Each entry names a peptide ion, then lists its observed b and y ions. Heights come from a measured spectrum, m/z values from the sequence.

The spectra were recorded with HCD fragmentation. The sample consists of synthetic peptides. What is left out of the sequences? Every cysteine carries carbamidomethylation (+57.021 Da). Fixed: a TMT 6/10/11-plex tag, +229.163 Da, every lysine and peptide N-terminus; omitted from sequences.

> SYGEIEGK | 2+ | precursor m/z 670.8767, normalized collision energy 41
317.202 569 b1
376.276 190 y1
433.297 749 y2
480.266 210 b2
537.287 200 b3
562.340 460 y3
666.330 999 b4
675.424 320 y4
779.414 330 b5
804.466 100 y5
861.488 330 y6
908.456 370 b6
965.478 120 b7
1024.551 230 y7

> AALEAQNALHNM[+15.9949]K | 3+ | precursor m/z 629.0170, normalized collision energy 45
301.207 270 b1
372.244 539 b2
376.276 300 y1
387.710 30 y4^2+
485.328 549 b3
523.311 20 y2
614.371 999 b4
637.354 40 y3
685.408 370 b5
813.467 230 b6
927.510 160 b7
998.547 100 b8
1111.631 30 b9

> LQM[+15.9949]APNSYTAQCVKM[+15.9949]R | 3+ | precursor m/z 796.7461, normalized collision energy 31
175.119 666 y1
343.254 999 b1
471.313 666 b2
618.348 333 b3
689.385 999 b4
850.427 999 y12^2+
885.945 333 y13^2+
1023.492 333 y15^2+

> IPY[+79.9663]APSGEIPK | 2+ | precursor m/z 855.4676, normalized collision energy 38
343.254 799 b1
376.276 80 y1
440.307 20 b2
473.328 999 y2
478.784 20 y7^2+
514.303 10 y8^2+
586.413 100 y3
683.337 30 b3
684.344 70 y10^2+
715.455 20 y4
754.374 50 b4
772.477 60 y5
859.509 30 y6
956.561 160 y7
1027.599 50 y8
1124.523 40 b8
1237.607 30 b9
1367.681 120 y10

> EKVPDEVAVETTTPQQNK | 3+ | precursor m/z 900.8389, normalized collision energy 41
358.739 110 b2^2+
359.213 100 b1
376.276 220 y1
408.273 200 b3^2+
422.248 50 y5^2+
490.319 290 y2
514.313 879 b5^2+
578.834 999 b6^2+
618.377 270 y3
628.369 569 b7^2+
663.887 619 b8^2+
713.421 130 b9^2+
716.471 270 b2
746.436 90 y4
777.943 120 b10^2+
815.539 190 b3
843.489 569 y5
944.536 50 y6
1027.619 100 b5
1045.584 40 y7
1156.661 100 b6
1255.730 40 b7
1326.767 30 b8

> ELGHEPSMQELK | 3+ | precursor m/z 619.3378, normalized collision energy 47
333.692 240 b4^2+
359.213 360 b1
376.276 420 y1
398.214 150 b5^2+
446.740 80 b6^2+
472.297 250 b2
489.360 250 y2
490.256 30 b7^2+
529.318 999 b3
618.402 150 y3
666.377 190 b4
746.461 60 y4
795.420 80 b5
877.501 30 y5
964.534 20 y6
1061.586 10 y7

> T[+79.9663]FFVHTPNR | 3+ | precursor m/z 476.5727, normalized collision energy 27
175.119 160 y1
244.135 50 y4^2+
312.664 669 y5^2+
362.198 90 y6^2+
386.215 969 y3
411.184 100 b1
435.733 60 y7^2+
471.228 999 b5^2+
487.262 939 y4
509.267 100 y8^2+
521.752 250 b6^2+
558.253 120 b2
624.321 519 y5
627.299 80 b8^2+
705.321 450 b3
723.390 60 y6
804.389 500 b4

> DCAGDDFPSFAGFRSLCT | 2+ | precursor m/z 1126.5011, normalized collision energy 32
280.096 60 y2
345.197 300 b1
505.228 130 b2
576.265 100 b3
633.286 60 b4
636.313 30 y5
748.313 460 b5
783.382 30 y6
840.403 70 y7
863.340 999 b6
886.899 90 b14^2+
911.440 50 y8
930.415 40 b15^2+
986.957 50 b16^2+
1010.409 250 b7
1058.509 30 y9
1066.972 100 b17^2+
1107.461 20 b8
1145.541 30 y10
1194.494 30 b9
1242.594 160 y11
1341.562 30 b10
1389.662 360 y12
1412.599 40 b11
1469.620 10 b12
1504.689 100 y13
1619.716 10 y14
1676.737 20 y15